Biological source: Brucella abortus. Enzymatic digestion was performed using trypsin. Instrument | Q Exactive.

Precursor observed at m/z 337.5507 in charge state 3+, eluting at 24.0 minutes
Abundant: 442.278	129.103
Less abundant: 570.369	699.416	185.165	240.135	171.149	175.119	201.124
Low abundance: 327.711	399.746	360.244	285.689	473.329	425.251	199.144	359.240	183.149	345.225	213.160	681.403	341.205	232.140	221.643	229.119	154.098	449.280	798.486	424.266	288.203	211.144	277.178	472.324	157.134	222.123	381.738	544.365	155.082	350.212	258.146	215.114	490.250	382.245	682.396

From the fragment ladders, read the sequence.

Precursor at m/z 337.5507 and 3+, hence neutral mass 1009.630 Da.

For the y series, read from the C-terminus and start from water plus a proton (19.018):
y1 175.119: +156.101 = R
y2 232.140: +57.021 = G
y3 345.225: +113.085 = L/I
y4 442.278: +97.053 = P
y5 570.369: +128.091 = K
y6 699.416: +129.047 = E
y7 798.486: +99.070 = V
Beyond the last y ion, up to the whole peptide (MH+): 212.15 = a gap (could be L/I + V, in either order)

What the steps support is [212.15]VEKPLGR; they leave the rest open. Mass does not tell L from I, so L stands for either.

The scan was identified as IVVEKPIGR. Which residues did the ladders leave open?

- IV: calculated 212.152, observed 212.15
Calculated mass 1009.628 Da; observed 1009.630 Da.

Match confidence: confident
Fragment assignments: {"y4": 442.28, "y5": 570.37, "y6": 699.42, "a2": 185.17, "EK-H2O internal": 240.14, "VV-CO internal": 171.15, "y1": 175.12, "VE-CO internal": 201.12, "y7++": 399.75, "y5++": 285.69, "y4-NH3": 425.25, "VV internal": 199.14, "PI-CO internal": 183.15, "y3": 345.23, "b2": 213.16, "y6-H2O": 681.40, "y6-H2O++": 341.21, "y2": 232.14, "y4++": 221.64, "VE internal": 229.12, "y8++": 449.28, "y7": 798.49, "y4-H2O": 424.27, "PI internal": 211.14, "y5-NH3++": 277.18, "b7-NH3++": 381.74, "y6++": 350.21, "EK internal": 258.15, "y2-NH3": 215.11, "y6-NH3": 682.40}